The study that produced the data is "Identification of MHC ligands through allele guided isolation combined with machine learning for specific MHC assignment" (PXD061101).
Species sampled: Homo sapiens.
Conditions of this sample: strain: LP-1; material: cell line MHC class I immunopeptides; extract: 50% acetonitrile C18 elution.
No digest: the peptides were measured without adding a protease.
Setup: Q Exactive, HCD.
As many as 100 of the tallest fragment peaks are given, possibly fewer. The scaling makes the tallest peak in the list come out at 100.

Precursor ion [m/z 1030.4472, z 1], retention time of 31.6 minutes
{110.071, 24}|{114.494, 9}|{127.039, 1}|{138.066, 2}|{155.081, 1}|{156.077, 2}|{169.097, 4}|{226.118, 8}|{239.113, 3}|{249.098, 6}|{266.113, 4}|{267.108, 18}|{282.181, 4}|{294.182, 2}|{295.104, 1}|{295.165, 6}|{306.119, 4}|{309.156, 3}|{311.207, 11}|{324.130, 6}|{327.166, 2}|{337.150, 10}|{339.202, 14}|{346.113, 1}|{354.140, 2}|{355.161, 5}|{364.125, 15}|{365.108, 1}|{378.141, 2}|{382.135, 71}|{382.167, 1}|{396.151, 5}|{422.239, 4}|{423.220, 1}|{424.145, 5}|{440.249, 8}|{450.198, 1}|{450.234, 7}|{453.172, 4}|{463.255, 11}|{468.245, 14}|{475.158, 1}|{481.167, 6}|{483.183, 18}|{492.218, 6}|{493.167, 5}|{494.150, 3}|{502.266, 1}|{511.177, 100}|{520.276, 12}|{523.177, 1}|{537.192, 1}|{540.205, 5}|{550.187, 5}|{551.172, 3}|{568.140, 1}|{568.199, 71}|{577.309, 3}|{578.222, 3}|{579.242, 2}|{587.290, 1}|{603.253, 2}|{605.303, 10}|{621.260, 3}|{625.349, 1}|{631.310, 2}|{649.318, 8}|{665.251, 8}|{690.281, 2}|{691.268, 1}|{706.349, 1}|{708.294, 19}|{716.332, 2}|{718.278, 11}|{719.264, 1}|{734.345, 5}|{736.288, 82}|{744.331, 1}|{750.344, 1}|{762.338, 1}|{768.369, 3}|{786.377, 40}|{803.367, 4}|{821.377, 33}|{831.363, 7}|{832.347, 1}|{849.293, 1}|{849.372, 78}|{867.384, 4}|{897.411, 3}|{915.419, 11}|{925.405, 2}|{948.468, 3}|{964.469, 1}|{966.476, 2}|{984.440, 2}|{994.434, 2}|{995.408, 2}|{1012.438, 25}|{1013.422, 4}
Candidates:
1. DEHEGPALY (0.99)
Modifications: none
Formula: C45H63N11O17
Precursor error: -0.4 ppm
Matched intensity: 79%
Cleavages seen: 8 of 8
Source protein: Proteasome subunit beta type-2 (PSMB2, P49721)
Residues: 108-116
Measured neutral mass: 1029.440 Da
Fragment assignments: 295.165 is y_2 | 463.255 is y_4 | 520.276 is y_5 | 649.318 is y_6 | 786.377 is y_7 | 915.419 is y_8 | 382.135 is b_3 | 511.177 is b_4 | 568.199 is b_5 | 665.251 is b_6 | 736.288 is b_7 | 849.372 is b_8 | 631.310 is y_6-H2O | 768.369 is y_7-H2O | 897.411 is y_8-H2O | 493.167 is b_4-H2O | 550.187 is b_5-H2O | 718.278 is b_7-H2O | 831.363 is b_8-H2O | 354.140 is a_3 | 483.183 is a_4 | 540.205 is a_5 | 708.294 is a_7 | 821.377 is a_8 | 1012.438 is parent-H2O | 1013.422 is parent-NH3 | 155.081 is GP internal | 169.097 is PA internal | 226.118 is GPA internal | 239.113 is EH-CO internal | 249.098 is EH-H2O internal | 267.108 is EH internal | 282.181 is PAL internal | 306.119 is HEG-H2O internal | 324.130 is HEG internal | 339.202 is GPAL internal | 355.161 is EGPA internal | 378.141 is EHE-H2O internal | 396.151 is EHE internal | 453.172 is EHEG internal | 110.071 is immonium H